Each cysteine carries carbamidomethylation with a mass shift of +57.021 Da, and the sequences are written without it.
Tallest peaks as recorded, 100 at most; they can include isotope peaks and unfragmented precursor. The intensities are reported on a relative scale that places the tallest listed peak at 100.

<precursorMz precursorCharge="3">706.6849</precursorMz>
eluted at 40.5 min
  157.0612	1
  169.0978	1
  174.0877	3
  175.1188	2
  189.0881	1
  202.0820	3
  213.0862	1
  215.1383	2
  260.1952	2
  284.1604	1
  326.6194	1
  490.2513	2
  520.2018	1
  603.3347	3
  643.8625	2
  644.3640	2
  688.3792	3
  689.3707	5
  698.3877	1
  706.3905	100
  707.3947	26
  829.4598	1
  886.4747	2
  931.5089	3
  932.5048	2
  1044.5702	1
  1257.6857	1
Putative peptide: NSEETYHNVINTLLDDIK [fairly confident]
Modifications: none | Calculated mass: 2117.0277 Da | Mass error: +2.4 ppm | Cleavages seen: 5 of 17 | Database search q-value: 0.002 | Measured neutral mass: 2117.033 Da | Residues whose order the peaks leave open: N1-S2, E3-I10, N11-L13, I17-K18
Assignments:
* 174.0877 = a2
* 202.0820 = b2
* 215.1383 = internal-TL
* 260.1952 = y2
* 490.2513 = y4
* 603.3347 = y5
* 689.3707 = y12-NH3²⁺
* 931.5089 = y8
* 932.5048 = y8 M+1

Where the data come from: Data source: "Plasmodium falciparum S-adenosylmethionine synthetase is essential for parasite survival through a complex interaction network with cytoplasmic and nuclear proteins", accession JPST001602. Recorded for this sample: organism: Plasmodium falciparum; strain: NF54; extract: streptavidin pull-down of biotinylated proteins; method: nanoLC-MS/MS Orbitrap Exploris 480 DDA positive mode. Digestion was done with trypsin. Tandem mass spectra were obtained by HCD.